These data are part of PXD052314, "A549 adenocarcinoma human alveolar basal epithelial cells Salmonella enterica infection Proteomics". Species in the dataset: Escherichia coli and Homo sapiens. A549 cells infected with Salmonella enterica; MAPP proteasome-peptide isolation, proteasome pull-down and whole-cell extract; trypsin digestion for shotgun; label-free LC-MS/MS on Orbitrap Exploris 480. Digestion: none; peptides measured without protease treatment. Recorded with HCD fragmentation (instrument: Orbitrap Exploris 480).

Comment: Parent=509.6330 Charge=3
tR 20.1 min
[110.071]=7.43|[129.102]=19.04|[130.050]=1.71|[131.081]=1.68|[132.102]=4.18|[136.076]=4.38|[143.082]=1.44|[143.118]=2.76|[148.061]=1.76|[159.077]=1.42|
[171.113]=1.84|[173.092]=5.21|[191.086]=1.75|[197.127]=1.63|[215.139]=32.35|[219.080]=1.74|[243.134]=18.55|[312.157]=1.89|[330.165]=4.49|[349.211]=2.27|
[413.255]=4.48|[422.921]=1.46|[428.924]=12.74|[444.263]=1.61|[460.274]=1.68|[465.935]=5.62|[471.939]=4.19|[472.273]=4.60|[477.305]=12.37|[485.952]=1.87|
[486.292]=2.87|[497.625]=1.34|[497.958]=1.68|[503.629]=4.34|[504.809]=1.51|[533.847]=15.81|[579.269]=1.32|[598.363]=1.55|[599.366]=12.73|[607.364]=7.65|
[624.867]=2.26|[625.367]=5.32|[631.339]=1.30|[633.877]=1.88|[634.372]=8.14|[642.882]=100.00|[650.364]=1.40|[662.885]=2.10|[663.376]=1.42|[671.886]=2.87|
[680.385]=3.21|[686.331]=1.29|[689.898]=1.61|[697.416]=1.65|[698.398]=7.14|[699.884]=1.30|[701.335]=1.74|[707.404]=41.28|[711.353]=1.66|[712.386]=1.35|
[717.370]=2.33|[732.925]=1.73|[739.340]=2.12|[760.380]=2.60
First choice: LESMIKKPRPTRA
P(correct): 0.99
Formula: C66H119N21O18S; Calculated monoisotopic mass: 1525.8763 Da; Mass error: +0.6 ppm; Matched intensity: 71%; Cleavages seen: 7 of 12; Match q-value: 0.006; Species: Homo sapiens; Observed mass: 1525.877 Da; Residues whose order the peaks leave open: P8-A13
Assigned peaks: {"y11++": 642.88, "y12++": 707.40, "a2": 215.14, "b2": 243.13, "y9++": 533.85, "y11+++": 428.92, "y10++": 599.37, "y8++": 477.31, "y11-NH3++": 634.37, "y12-H2O++": 698.40, "y12+++ iso1": 472.27, "b3": 330.17, "y7++": 413.26, "precursor-H2O+++": 503.63, "y12+++": 471.94, "y6-NH3": 680.39, "y6++": 349.21, "b3-H2O": 312.16, "y11-H2O++": 633.88, "internal-SM-CO": 191.09, "internal-SM": 219.08, "y6": 697.42}